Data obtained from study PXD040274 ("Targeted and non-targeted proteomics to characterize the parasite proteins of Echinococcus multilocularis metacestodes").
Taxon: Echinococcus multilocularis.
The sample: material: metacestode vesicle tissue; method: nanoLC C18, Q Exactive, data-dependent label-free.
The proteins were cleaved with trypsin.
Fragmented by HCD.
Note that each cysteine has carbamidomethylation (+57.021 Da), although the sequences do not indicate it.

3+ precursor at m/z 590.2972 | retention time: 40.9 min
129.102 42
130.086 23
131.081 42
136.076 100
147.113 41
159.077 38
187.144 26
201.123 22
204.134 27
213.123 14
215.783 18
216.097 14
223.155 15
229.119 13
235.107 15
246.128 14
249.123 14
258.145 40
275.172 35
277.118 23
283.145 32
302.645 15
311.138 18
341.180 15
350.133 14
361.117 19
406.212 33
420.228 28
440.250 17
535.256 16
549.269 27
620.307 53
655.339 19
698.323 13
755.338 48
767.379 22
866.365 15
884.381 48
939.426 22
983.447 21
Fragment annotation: 147.113: y1 +K, 204.134: y2 +G, 275.172: y3 +A, 406.212: y4 +M, 535.256: y5 +E, 698.323: y6 +Y, 755.338: y7 +G, 884.381: y8 +E, 983.447: y9 +V, 159.077: b2 +TG, 129.102: y1-H2O, 130.086: y1-NH3, 258.145: y3-NH3, 866.365: y8-H2O, 341.180: b4-H2O, 440.250: b5-H2O, 655.339: b7-H2O, 131.081: a2, 201.123: internal LS, 216.097: internal SQ, 229.119: internal VE, 350.133: internal EGY, 136.076: Y immonium
First choice: TGLSVSQIVEGYEMAGK (confidence 99%)
Mods: none | Monoisotopic mass: 1767.8713 Da | Error: -0.9 ppm | Share of listed intensity explained: 65% | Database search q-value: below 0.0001 | Source protein: T-complex protein 1 subunit theta (EmuJ_000683800, A0A068YAT9) | Location: 121-137 | Organism: Echinococcus multilocularis | Order taken from the database: T1-G2, L3-I8
Apparently also in the isolation window: SAVYFEMGDFAECIK (3+, m/z 589.60): 420.228: y3, 549.269: y4, 620.307: y5, 767.379: y6, 939.426: y8